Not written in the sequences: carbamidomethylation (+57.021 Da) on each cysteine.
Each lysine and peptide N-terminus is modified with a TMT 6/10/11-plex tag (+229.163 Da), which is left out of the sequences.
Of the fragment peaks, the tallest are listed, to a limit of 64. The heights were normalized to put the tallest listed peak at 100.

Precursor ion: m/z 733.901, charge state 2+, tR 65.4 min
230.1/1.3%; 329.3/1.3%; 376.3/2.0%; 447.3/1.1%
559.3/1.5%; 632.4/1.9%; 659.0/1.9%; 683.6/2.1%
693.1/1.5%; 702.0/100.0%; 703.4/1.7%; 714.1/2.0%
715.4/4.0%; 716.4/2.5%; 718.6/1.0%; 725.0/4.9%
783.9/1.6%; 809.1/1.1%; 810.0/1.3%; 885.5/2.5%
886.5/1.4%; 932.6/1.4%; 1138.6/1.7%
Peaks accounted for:
376.3,y(1)
447.3,y(2)
329.3,b(1)
559.3,b(3)
725.0,precursor-H2O 2+
Proposed peptide: VTEM[+15.9949]EGQAK
Certainty: fairly confident
Molecular formula: C56[13C]8H109N13[15N]2O21S | Theoretical neutral mass: 1465.7852 Da | Explained intensity: 8% | Bonds covered: 4 of 8 | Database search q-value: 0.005 | Species: Homo sapiens | Order not shown by the fragments: T2-E3, M4-Q7

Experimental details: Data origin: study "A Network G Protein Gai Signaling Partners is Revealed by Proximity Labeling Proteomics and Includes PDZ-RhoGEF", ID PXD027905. The origin of the sample is Homo sapiens. Peptides were produced with trypsin as the protease. For these measurements the instrument was Orbitrap Fusion and fragmentation was done by CID. Low-resolution MS/MS; allow 0.5 m/z on fragment masses.